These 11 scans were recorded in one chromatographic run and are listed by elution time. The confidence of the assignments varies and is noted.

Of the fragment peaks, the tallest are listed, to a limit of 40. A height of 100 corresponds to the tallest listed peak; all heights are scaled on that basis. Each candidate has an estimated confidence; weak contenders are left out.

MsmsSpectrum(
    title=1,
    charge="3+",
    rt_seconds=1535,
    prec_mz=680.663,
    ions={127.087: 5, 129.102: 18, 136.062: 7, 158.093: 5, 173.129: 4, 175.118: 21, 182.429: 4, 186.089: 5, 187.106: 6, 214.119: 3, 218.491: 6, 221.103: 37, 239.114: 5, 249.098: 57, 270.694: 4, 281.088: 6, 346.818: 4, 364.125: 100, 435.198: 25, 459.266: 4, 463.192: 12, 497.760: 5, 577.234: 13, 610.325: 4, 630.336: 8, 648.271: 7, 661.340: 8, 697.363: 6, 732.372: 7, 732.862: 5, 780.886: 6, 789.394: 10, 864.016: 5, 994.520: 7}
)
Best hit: no confident match
Observed mass: 2038.967 Da

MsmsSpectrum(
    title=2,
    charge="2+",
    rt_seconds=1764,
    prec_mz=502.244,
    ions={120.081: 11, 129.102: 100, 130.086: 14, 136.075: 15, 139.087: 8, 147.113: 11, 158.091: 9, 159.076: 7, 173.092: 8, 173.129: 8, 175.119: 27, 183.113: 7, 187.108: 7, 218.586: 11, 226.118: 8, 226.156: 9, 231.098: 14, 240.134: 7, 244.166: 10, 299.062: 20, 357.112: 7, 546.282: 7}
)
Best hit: unassigned
Observed mass: 1002.473 Da

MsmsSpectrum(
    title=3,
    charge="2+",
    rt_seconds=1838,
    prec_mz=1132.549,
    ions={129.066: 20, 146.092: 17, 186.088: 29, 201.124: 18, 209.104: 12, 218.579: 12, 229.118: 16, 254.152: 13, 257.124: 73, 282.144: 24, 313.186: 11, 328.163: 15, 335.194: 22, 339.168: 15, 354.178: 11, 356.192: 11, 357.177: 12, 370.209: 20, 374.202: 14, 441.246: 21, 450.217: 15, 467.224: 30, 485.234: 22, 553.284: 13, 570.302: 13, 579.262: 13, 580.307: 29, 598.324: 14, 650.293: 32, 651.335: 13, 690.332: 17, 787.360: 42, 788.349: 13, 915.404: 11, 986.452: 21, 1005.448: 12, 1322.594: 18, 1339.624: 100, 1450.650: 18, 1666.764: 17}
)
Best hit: no peptide assigned
Observed mass: 2263.083 Da

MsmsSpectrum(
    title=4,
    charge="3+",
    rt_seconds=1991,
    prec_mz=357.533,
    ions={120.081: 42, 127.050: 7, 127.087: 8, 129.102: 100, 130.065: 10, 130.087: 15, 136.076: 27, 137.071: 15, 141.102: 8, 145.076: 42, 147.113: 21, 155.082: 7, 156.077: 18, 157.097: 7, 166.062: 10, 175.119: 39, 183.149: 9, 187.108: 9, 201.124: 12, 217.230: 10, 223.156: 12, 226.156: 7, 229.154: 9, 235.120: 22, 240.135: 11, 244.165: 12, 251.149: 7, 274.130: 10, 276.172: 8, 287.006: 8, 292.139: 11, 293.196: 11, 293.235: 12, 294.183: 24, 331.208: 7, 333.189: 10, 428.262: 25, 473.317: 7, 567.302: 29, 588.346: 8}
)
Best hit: no confident match
Observed mass: 1069.577 Da

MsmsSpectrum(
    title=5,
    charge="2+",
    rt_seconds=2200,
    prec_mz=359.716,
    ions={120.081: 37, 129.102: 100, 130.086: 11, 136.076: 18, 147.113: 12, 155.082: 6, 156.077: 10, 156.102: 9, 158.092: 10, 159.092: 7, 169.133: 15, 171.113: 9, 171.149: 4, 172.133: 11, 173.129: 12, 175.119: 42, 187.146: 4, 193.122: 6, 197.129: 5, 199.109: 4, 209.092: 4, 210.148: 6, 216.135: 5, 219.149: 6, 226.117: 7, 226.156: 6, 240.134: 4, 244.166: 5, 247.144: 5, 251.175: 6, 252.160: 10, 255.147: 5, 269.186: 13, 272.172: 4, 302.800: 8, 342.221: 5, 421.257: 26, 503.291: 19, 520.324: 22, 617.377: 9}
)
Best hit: unknown
Observed mass: 717.417 Da

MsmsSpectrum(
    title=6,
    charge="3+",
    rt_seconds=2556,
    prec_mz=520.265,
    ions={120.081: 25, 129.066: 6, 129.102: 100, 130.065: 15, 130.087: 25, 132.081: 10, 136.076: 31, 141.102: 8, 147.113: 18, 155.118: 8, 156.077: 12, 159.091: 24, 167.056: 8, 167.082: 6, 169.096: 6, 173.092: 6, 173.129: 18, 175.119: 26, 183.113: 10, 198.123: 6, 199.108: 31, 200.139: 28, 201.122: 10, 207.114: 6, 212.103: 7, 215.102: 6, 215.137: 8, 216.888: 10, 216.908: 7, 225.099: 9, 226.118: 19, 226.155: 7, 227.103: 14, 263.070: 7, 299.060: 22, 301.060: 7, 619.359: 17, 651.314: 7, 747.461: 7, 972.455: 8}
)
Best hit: none found
Observed mass: 1557.773 Da

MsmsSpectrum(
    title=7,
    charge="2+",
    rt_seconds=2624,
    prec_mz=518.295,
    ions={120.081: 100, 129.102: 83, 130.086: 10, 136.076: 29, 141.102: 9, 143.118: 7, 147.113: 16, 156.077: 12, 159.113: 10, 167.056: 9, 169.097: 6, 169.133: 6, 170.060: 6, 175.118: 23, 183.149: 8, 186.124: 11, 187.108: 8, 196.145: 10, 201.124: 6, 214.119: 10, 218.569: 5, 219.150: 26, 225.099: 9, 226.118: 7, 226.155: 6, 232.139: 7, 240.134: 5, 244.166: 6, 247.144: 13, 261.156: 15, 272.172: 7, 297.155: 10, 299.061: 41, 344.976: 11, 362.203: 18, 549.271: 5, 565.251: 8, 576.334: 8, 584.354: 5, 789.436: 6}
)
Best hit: FVNVTLTGGK
Confidence: tentative
Other possibilities: FVNVTITGGK, tentative
The sequence fits with Ile and with Leu.
Observed mass: 1034.575 Da
Fragment ions, taking the likeliest candidate: 120.081 is F immonium, 129.102 is y1-H2O, 130.086 is y1-NH3, 147.113 is y1, 186.124 is y2-H2O, 187.108 is y2-NH3, 219.150 is a2, 247.144 is b2, 261.156 is y3, 362.203 is y4, 576.334 is y6

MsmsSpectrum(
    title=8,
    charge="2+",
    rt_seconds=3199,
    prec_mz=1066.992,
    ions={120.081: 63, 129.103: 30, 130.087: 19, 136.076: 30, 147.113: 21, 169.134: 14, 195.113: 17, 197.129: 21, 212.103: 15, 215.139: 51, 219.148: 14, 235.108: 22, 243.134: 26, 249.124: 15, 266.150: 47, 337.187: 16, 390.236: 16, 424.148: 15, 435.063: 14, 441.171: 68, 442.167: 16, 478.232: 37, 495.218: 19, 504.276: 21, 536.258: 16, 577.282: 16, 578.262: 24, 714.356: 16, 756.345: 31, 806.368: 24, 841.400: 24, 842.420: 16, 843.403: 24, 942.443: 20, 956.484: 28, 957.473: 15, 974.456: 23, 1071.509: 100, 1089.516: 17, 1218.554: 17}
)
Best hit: unassigned
Observed mass: 2131.969 Da

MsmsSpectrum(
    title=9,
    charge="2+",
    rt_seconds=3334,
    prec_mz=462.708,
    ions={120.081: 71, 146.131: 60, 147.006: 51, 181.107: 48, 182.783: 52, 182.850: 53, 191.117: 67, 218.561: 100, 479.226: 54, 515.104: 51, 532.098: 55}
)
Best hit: [Acetyl]-AGSTSNSMK
Confidence: tentative
Observed mass: 923.401 Da
Fragment ions: 479.226 is y4

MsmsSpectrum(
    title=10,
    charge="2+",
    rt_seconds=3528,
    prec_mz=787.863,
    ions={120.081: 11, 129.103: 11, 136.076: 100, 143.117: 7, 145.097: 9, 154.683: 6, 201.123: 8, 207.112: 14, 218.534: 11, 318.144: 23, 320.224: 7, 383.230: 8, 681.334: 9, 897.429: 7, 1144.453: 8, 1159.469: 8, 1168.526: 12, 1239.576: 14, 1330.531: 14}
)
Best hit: unknown
Observed mass: 1573.711 Da

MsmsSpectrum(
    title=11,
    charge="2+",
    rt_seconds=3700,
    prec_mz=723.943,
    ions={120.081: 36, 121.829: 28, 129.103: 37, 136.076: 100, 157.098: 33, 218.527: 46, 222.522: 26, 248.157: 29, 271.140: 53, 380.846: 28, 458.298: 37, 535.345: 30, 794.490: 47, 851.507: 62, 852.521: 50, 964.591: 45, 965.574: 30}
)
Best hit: GVNVILGPVVGPLGR
Confidence: fair
Other possibilities: GVNVLLGPVVGPLGR, speculative
The sequence fits with Ile and with Leu.
Observed mass: 1445.871 Da
Fragment ions, taking the likeliest candidate: 129.103 is a2, 157.098 is b2, 271.140 is b3, 794.490 is y8, 851.507 is y9, 964.591 is y10

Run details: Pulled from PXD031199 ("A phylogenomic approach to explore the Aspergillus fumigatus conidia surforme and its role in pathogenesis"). Sample details: material: conidial surface peptides (trypsin shaving); medium: potato dextrose agar. Protease for the digest: trypsin. Spectra from Q Exactive HF.